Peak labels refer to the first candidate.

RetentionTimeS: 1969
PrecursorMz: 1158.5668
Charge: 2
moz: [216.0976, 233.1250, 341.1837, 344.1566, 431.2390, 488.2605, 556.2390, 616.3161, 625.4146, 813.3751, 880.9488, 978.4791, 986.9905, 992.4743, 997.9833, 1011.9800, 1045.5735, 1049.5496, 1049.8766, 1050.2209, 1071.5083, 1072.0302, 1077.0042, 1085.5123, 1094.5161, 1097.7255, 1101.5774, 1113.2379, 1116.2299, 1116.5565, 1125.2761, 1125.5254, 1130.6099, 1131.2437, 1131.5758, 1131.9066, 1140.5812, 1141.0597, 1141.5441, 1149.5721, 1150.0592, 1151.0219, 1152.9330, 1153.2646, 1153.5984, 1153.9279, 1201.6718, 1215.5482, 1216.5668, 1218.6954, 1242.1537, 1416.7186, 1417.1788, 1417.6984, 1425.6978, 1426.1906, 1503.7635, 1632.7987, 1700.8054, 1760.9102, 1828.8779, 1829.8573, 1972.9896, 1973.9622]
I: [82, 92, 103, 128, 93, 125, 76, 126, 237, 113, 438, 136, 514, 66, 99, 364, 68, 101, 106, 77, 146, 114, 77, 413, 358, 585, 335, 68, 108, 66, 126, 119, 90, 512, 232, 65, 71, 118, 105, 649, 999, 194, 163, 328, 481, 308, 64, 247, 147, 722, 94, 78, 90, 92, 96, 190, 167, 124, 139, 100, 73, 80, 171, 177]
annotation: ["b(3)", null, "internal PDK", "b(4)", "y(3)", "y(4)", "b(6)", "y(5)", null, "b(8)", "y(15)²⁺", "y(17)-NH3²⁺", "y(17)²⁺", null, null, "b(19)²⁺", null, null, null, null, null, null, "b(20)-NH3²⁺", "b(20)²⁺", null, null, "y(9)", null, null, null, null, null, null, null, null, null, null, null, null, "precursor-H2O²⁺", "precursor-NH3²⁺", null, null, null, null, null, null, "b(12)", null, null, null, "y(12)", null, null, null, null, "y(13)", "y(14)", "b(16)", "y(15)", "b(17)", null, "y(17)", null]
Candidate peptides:
  SGAQPDKESTVDRLSEQGHFK (high)
Modifications: none; Calculated mass: 2315.1142 Da; Explained intensity: 46%; Protein's organism: Mus musculus

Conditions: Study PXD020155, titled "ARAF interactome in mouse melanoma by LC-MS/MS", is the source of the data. The sample derives from Mus musculus. Sample details: strain: NRAS-mutated mouse melanoma cells; material: cultured melanoma cells; medium: HAM F-12 with 10% fetal bovine serum; extract: anti-ARAF immunoprecipitation, on-bead tryptic digest. The proteins underwent trypsin digestion. Fragment spectra were generated by HCD and measured on Q Exactive HF-X.